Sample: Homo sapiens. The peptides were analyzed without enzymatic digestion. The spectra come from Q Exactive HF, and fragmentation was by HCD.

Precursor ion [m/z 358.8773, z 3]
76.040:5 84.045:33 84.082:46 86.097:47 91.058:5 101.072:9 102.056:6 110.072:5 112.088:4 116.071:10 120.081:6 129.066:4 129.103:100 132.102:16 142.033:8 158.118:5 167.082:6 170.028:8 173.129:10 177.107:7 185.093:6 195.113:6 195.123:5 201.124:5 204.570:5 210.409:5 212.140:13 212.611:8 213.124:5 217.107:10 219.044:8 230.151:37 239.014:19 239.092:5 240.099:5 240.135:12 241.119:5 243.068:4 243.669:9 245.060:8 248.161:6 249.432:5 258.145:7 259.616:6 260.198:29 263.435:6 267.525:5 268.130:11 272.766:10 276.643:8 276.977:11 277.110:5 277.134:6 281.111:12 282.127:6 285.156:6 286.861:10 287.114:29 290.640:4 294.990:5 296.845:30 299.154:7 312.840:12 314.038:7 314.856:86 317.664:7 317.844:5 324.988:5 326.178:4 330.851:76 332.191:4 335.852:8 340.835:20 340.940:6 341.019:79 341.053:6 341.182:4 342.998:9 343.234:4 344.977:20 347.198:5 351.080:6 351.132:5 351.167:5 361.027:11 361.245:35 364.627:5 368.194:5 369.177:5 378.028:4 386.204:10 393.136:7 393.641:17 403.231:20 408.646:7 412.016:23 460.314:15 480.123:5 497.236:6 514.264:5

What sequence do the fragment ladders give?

In neutral form, the 3+ precursor at m/z 358.8773 has a mass of 1073.610 Da.

From the C-terminus, the y series, with water plus one proton (19.018) as its origin:
y1 132.102: +113.084 = L/I
y2 260.198: +128.096 = K
y3 361.245: +101.047 = T
y4 460.314: +99.069 = V
Remaining mass between the last y ion and MH+: 614.30 = a stretch that the mass alone does not identify

b ladder, starting at 1.007 for a proton, read from the N-terminus:
b2 258.145: +257.138 = a gap that could be E + K, or R + T
b3 386.204: +128.059 = Q
b4 514.264: +128.060 = Q

From b 514.264, y 460.314 and the neutral mass: 101.05 = T

These singly charged ions give only part of the sequence: [257.138]QQTVTKL. Leu and Ile weigh the same, so both are written L.

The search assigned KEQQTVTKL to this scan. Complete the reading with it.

KE accounts for the 257.138 gap (calc. 257.138).
The whole peptide comes to 1073.608 Da, against 1073.610 measured.

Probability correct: 0.99
Peak identities: 132.102 [y1], 260.198 [y2], 361.245 [y3], 460.314 [y4], 258.145 [b2], 386.204 [b3], 514.264 [b4], 343.234 [y3-H2O], 240.135 [b2-H2O], 241.119 [b2-NH3], 368.194 [b3-H2O], 369.177 [b3-NH3], 185.093 [b3-NH3^2], 497.236 [b4-NH3], 299.154 [b5-H2O^2], 230.151 [a2], 84.045 [imm E-H2O], 84.082 [imm K-NH3], 86.097 [imm L/I], 101.072 [imm Q], 102.056 [imm E]